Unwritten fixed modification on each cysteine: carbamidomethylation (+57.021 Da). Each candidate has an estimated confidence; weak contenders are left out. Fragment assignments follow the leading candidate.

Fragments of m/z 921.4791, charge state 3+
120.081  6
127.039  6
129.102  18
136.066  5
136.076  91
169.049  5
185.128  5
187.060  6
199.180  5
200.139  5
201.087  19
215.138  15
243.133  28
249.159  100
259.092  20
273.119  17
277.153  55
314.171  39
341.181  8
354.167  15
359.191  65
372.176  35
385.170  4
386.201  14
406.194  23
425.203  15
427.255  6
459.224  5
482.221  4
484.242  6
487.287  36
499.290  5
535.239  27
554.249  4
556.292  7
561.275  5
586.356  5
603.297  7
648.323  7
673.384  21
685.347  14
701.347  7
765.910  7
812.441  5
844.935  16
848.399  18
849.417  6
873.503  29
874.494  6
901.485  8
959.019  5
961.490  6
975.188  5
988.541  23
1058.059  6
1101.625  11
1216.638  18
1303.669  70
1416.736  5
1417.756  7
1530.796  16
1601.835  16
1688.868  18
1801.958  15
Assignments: 359.191 y3+ +PDK; 487.287 y4+ +K; 586.356 y5+ +V; 673.384 y6+ +S; 873.503 y8+ +SL; 988.541 y9+ +D; 1101.625 y10+ +I; 1216.638 y11+ +D; 1303.669 y12+ +S; 1416.736 y13+ +I; 1530.796 y14+ +N; 765.910 y14++; 1601.835 y15+ +A; 1688.868 y16+ +S; 844.935 y16++; 1801.958 y17+ +L; 901.485 y17++; 1058.059 y20++ +AEL; 277.153 b2+ +YL; 406.194 b3+ +E; 535.239 b4+ +E; 648.323 b5+ +L; 848.399 b7+ +AE; 961.490 b8+ +L; 129.102 y1-H2O+; 341.181 y3-H2O+; 701.347 b6-H2O+; 249.159 a2+; 185.128 internal LA; 201.087 internal AE; 215.138 internal LE-CO; 243.133 internal LE; 259.092 internal EE; 273.119 internal SAN; 314.171 internal ELA; 354.167 internal LEE-H2O; 372.176 internal LEE; 386.201 internal LSAN; 427.255 internal LAEL; 136.076 imm Y
Match: YLEELAELLSANISDIDSLSVKPDK
Confidence: 99%
Chemical formula: C122H200N28O44; Theoretical neutral mass: 2761.4273 Da; Intensity explained: 87%; Cleavages seen: 19 of 24; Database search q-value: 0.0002; Organism: Homo sapiens; Order not fixed by the main ion series: Y1-L2, A6-E7, S18-L19, P23-K25

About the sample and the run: The origin of the sample is Homo sapiens. Experimental condition: strain: Flp-In 293 T-REx; material: cells; genotype: BirA*-GR3KR SUMOylation-deficient glucocorticoid receptor (K277,293,703R), tetracycline-inducible; treatment: dexamethasone; time: 6 h; extract: Strep-Tactin biotin pull-down. The protease here was trypsin. Precursors were fragmented using HCD; instrument: LTQ Orbitrap Elite.